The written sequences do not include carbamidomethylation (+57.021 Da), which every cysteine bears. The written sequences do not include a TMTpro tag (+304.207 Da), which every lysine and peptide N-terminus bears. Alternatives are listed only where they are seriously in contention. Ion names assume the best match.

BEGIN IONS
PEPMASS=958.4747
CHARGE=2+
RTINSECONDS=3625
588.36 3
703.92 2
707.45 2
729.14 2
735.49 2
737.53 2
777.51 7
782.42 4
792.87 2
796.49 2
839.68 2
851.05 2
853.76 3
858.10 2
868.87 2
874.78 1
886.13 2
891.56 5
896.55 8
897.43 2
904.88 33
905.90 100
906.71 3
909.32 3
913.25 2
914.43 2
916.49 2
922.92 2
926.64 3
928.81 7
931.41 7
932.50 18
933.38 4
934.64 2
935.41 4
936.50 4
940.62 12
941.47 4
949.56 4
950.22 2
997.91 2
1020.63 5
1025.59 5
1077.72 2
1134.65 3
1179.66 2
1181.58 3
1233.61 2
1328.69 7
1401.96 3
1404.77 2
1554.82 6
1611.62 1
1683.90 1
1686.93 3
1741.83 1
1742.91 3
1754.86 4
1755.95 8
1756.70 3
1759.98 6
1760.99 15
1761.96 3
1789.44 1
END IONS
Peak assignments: 782.42 (y7+); 896.55 (y9+ +GG); 1025.59 (y10+ +E); 1181.58 (y12+ +GV); 1328.69 (y13+ +F); 1554.82 (y15+ +PE); 588.36 (b3+ +GPE); 735.49 (b4+ +F); 891.56 (b6+ +GV); 1020.63 (b7+ +E); 1134.65 (b9+ +GG); 949.56 (precursor-H2O++); 897.43 (y9+ iso1)
Leading candidate: GPEFGVEGGPAVND(-h2o)ER
Reliability: weak, 50%
Other candidates: GPEFGVEGGPAVNDE(-h2o)R, very weak, 35%
Protein match: Alanine--tRNA ligase (alaS, A0A5P2AZ08); Residues: 179-194; Precursor neutral mass: 1914.935 Da

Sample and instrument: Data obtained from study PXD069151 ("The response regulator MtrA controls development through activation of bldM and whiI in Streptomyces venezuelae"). The origin of the sample is Streptomyces venezuelae. The sample: strain: NRRL B-65442; material: mycelium from agar colonies; time: 5 days; mixed channels: wild type and mtrA deletion, each on MYM agar and R2YE agar; genome: NZ_CP018074.1. Peptides were generated by digestion with trypsin. Tandem mass spectra were obtained on Orbitrap Eclipse by means of CID fragmentation. Fragment m/z values are accurate only to about 0.5.